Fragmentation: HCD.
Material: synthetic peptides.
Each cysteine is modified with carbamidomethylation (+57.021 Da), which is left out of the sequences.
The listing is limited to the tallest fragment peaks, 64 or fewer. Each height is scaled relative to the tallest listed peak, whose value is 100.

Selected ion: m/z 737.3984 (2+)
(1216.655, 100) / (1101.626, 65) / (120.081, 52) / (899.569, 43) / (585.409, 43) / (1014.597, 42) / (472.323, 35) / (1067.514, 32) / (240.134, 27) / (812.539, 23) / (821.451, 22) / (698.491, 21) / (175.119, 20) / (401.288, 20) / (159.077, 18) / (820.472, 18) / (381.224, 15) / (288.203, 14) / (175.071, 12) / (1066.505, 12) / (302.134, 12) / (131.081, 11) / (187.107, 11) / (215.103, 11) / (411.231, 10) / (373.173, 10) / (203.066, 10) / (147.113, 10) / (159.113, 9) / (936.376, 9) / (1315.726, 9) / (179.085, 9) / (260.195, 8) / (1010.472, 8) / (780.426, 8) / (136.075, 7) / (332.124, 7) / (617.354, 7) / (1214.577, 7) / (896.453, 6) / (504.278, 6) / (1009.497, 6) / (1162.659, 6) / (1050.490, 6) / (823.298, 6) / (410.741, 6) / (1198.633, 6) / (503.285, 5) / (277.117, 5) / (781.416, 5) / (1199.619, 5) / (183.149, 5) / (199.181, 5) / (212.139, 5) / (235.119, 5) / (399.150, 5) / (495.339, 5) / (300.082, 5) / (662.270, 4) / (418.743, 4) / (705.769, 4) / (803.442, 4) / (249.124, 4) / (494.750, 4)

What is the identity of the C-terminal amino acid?
R (arginine).

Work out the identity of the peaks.
175.119 y1; 288.203 y2; 401.288 y3; 472.323 y4; 585.409 y5; 698.491 y6; 812.539 y7; 899.569 y8; 1014.597 y9; 1101.626 y10; 1216.655 y11; 1315.726 y12; 159.077 b2; 373.173 b4; 662.270 b7; 1198.633 y11-18; 1199.619 y11-17; 240.134 b3-18; 131.081 a2; 159.113 internal-SV-28; 175.071 internal-DS-28; 187.107 internal-SV; 203.066 internal-DS; 215.103 internal-VD; 302.134 internal-SVD

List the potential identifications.
ASVDSDSNLLALIR (prob. 99%)

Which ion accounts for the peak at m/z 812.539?
m/z 812.539: y7, the last 7 residues (NLLALIR), charge 1+.

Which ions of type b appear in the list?
b2, b4 and b7.